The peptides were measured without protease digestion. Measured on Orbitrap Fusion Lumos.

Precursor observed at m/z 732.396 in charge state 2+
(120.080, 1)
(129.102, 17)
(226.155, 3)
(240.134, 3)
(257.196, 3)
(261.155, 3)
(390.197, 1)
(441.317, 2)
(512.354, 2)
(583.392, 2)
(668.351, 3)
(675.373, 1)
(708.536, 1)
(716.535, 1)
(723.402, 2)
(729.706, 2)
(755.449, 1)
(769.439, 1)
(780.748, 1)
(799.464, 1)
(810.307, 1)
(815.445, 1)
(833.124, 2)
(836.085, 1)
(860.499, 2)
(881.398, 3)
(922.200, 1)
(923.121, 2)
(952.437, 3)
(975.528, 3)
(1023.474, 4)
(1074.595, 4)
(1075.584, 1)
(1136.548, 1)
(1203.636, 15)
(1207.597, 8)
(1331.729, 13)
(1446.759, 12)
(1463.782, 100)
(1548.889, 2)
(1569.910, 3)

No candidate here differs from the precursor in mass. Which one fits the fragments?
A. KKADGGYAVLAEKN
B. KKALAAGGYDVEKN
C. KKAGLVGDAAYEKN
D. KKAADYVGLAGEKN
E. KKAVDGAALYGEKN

KKALAAGGYDVEKN, candidate B. The counts of b and y ions that match are 9 for A, 17 for B, 9 for C, 9 for D and 9 for E.

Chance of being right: 99%
Annotated peaks: 257.196 [b2], 261.155 [y2], 390.197 [y3], 441.317 [b4], 512.354 [b5], 583.392 [b6], 668.351 [y13++], 860.499 [b9], 881.398 [y8], 952.437 [y9], 975.528 [b10], 1023.474 [y10], 1074.595 [b11], 1136.548 [y11], 1203.636 [b12], 1207.597 [y12], 1331.729 [b13], 1463.782 [parent]